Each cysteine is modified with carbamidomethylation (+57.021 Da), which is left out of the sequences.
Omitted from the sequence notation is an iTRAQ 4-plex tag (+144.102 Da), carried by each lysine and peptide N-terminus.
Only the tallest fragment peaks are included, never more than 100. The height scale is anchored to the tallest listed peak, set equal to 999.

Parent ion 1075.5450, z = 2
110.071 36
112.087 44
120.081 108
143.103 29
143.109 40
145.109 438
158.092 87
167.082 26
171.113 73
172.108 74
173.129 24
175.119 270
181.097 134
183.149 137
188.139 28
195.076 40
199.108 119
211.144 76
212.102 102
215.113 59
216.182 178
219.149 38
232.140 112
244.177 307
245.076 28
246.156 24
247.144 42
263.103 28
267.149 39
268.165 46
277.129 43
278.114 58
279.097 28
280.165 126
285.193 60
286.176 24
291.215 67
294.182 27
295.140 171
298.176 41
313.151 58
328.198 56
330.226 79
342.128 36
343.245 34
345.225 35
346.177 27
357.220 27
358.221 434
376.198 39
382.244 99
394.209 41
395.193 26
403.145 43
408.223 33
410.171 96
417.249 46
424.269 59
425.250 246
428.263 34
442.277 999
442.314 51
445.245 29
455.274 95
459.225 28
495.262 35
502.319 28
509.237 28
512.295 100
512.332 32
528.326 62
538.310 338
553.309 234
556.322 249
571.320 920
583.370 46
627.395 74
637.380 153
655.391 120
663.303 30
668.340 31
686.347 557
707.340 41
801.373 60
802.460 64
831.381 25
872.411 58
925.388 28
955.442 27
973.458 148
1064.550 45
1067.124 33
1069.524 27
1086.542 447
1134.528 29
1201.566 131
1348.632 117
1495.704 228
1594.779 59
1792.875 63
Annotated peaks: y1 at 175.12, y2 at 232.14, y3 at 345.23, y4 at 442.28, y5 at 571.32, y6 at 686.35, y7 at 801.37, y8 at 872.41, y9 at 973.46, y10 at 1086.54, y11 at 1201.57, y12 at 1348.63, y13 at 1495.70, y14 at 1594.78, y16 at 1792.88, b1 at 244.18, b2 at 358.22, b3 at 455.27, b4 at 556.32, b5 at 655.39, b6 at 802.46, b8 at 1064.55, y1-NH3 at 158.09, y2-NH3 at 215.11, y3-NH3 at 328.20, y4-H2O at 424.27, y4-NH3 at 425.25, y5-H2O at 553.31, y6-H2O at 668.34, y9-H2O at 955.44, y10-NH3 at 1069.52, b4-H2O at 538.31, b5-H2O at 637.38, a1 at 216.18, a2 at 330.23, a4 at 528.33, a5 at 627.40, internal LG at 171.11, internal PT-H2O at 181.10, internal PL-CO at 183.15, internal PT at 199.11, internal PL at 211.14, internal NP at 212.10, internal VF-CO at 219.15, internal DE at 245.08, internal VF at 247.14, internal FD at 263.10, internal PLG at 268.17, internal PTV-H2O at 280.17, internal ITA at 286.18, internal NPT-H2O at 295.14, internal PTV at 298.18, internal NPT at 313.15, internal DEP at 342.13, internal TADD at 403.15, internal FFD at 410.17, internal PTVF at 445.25, internal TVFF at 495.26, internal VFFD at 509.24, internal PTVFFD at 707.34, Imm-R-NH3 at 112.09, Imm-F at 120.08, cleaved tag at 145.11
Sequence: VNPTVFFDITADDEPLGR
Confidence in the match: firm
Lower-ranked matches: none close
Modified residues: only the fixed ones
Molecular formula: C94[13C]3H148N23[15N]O31
Monoisotopic mass: 2149.0813 Da
Error: -2.7 ppm
Matched intensity: 86%
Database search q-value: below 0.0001
Protein's organism: Mus musculus
Measured neutral mass: 2149.075 Da
Order not fixed by the main ion series: none

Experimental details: The material is from Mus musculus. Conditions of this sample: material: sperm; itraq mix: Cmtm4 knockout and wild type. Enzymatic digestion was performed using trypsin. These spectra were measured on Q Exactive.